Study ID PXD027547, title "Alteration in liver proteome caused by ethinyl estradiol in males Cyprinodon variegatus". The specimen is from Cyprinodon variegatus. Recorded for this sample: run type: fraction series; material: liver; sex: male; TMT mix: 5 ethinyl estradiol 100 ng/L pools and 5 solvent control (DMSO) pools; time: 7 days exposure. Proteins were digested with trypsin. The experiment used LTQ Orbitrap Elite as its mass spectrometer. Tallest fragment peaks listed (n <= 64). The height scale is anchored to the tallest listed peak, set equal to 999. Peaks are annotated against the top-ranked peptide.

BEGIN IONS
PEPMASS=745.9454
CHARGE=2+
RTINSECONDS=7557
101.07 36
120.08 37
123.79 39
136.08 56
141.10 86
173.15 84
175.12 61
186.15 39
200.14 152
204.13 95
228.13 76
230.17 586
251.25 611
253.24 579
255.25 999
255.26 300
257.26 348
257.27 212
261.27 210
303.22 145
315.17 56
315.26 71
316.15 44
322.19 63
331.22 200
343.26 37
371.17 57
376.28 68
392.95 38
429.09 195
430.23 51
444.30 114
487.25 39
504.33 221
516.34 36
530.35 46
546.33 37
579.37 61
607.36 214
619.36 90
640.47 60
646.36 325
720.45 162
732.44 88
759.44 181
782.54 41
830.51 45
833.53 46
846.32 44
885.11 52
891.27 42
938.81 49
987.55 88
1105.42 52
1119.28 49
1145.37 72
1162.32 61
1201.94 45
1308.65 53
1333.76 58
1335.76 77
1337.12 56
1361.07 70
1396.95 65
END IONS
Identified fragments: 376.28 [y1 +K(+229.16)], 504.33 [y2 +Q], 619.36 [y3 +D], 732.44 [y4 +I], 331.22 [b1 +(+229.16)-T], 444.30 [b2 +I], 646.36 [b4 +SD], 759.44 [b5 +L], 987.55 [b7 +ID], 303.22 [a1], 101.07 [imm Q], 230.17 [intact tag]
Proposed sequence: (+229.16)-TISDLIDQK(+229.16)
Est. probability: 99%
Mods: a TMT 6/10/11-plex tag on the N-terminus and a TMT 6/10/11-plex tag on K9; Chemical formula: C60[13C]8H117N13[15N]2O21; Monoisotopic mass: 1489.8758 Da; Matched intensity: 26%; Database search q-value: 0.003; Source protein: Eukaryotic translation initiation factor 3 subunit L (EIF3L, A0A3Q2C6V5); Position in protein: 57-65; Species: Cyprinodon variegatus; Precursor neutral mass: 1489.876 Da